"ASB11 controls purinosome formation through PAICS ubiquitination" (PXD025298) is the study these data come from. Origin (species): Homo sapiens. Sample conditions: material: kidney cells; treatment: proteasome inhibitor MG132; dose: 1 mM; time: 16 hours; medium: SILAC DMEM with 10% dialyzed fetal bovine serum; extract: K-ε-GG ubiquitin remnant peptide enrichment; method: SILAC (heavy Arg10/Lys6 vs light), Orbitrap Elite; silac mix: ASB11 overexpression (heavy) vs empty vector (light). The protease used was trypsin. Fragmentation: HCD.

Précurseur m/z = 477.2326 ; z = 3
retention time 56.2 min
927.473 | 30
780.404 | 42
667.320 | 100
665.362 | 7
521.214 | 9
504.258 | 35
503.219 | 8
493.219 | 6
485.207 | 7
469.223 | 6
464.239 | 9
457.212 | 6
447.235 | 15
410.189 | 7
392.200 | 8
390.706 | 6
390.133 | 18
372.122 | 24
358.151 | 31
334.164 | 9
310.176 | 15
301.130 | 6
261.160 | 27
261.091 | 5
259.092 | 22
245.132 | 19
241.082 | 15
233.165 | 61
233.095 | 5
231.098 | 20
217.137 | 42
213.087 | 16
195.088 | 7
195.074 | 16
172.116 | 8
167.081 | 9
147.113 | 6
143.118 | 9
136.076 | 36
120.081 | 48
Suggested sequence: EEMLFIYGHYK
Assignment confidence: 99%
Calculated monoisotopic mass: 1428.6748 Da | Intensity explained: 88% | Backbone bonds with an ion: 9 of 10 | Taxon: Homo sapiens | Peptide ends: one end was not made by the enzyme | Order taken from the database: none
What each peak is:
120.08 immonium F
136.08 immonium Y
147.11 y1
195.09 internal-GH
217.14 internal-ML-CO
231.10 a2
233.10 internal-EM-CO
233.17 internal-LF-CO
241.08 b2-H2O
245.13 internal-ML
259.09 b2
261.09 internal-EM
261.16 internal-LF
301.13 internal-HY
310.18 y2
334.16 y5 2+
358.15 internal-YGH
372.12 b3-H2O
390.13 b3
390.71 y6 2+
392.20 internal-MLF
447.24 y3
464.24 y7 2+
485.21 b4-H2O
503.22 b4
504.26 y4
521.21 internal-YGHY
667.32 y5
780.40 y6
927.47 y7